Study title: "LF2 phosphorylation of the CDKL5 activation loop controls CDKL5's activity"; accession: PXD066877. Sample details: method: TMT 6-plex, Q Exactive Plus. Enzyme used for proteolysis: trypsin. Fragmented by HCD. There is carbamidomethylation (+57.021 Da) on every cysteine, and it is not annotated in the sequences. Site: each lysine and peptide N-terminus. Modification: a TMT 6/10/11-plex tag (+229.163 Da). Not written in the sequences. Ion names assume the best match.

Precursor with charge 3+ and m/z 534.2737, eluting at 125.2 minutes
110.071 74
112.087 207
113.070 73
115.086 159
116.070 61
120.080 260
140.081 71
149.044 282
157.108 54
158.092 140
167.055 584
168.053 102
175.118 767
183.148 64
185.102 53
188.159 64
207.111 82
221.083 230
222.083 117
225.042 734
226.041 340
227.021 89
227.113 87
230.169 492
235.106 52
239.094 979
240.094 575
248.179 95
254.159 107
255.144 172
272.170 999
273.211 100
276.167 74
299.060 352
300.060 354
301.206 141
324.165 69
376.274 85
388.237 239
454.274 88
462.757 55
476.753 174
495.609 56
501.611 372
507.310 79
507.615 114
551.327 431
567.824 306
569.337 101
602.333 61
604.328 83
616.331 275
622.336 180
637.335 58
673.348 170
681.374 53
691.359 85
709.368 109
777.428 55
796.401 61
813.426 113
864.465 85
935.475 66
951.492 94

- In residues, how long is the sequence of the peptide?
  A total of 12 residues.

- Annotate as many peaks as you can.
  175.118  y1 +R
272.170  y2 +P
301.206  b1 +A
388.237  b2 +S
622.336  b4 +FS
709.368  b5 +S
796.401  b6 +S
476.753  b7(2+) +R
157.108  y1-18
158.092  y1-17
254.159  y2-18
255.144  y2-17
454.274  y4-98
551.327  y5-98
276.167  y5-98(2+)
604.328  b4-18
691.359  b5-18
935.475  b7-17
616.331  b10-98(2+)
273.211  a1
507.310  a3
681.374  a5
501.611  prec-98(3+)
112.087  imm R-17
120.080  imm F
230.169  whole tag

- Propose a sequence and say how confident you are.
  ASFSSSRPLS[Phospho]PR
ID confidence: 0.99
Other contenders: none in contention

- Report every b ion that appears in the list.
  b1, b2, b4, b5, b6 and b7.

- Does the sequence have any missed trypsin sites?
  No site was missed.